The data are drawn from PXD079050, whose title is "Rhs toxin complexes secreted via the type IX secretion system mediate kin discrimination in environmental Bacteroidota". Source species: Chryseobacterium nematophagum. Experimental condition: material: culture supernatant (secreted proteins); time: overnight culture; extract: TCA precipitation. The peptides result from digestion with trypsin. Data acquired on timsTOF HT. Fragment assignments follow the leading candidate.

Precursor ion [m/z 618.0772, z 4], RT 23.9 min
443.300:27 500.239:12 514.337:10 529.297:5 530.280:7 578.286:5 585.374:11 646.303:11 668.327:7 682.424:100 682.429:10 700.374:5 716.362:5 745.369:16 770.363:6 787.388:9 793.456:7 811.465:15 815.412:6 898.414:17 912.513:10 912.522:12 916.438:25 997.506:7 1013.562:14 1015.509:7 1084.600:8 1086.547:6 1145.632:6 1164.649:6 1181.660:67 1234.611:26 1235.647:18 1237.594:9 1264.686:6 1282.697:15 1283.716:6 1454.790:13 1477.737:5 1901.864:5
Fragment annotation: y4 443.300, y5 +A 514.337, y6 +A 585.374, y7 +P 682.424, y8 +E 811.465, y9 +T 912.513, y10 +T 1013.562, y11 +A 1084.600, y12 +P 1181.660, y13 +T 1282.697, y15 +AT 1454.790, b7 716.362, b8 +A 787.388, b9 +E 916.438, b10 +V 1015.509, b11 +A 1086.547, y8-H2O 793.456, y13-H2O 1264.686, b8-NH3 770.363, b9-H2O 898.414, b10-H2O 997.506, internal-PATTE 500.239
Matches: {"GNVDTKTAEVATTPATTEPAAPAKK": "99%"}
Mods: none | Chemical formula: C105H177N29O39 | Calculated monoisotopic mass: 2468.2758 Da | Cleavages seen: 15 of 24 | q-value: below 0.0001 | Taxon: Chryseobacterium nematophagum | Order not fixed by the main ion series: G1-T7, P22-K25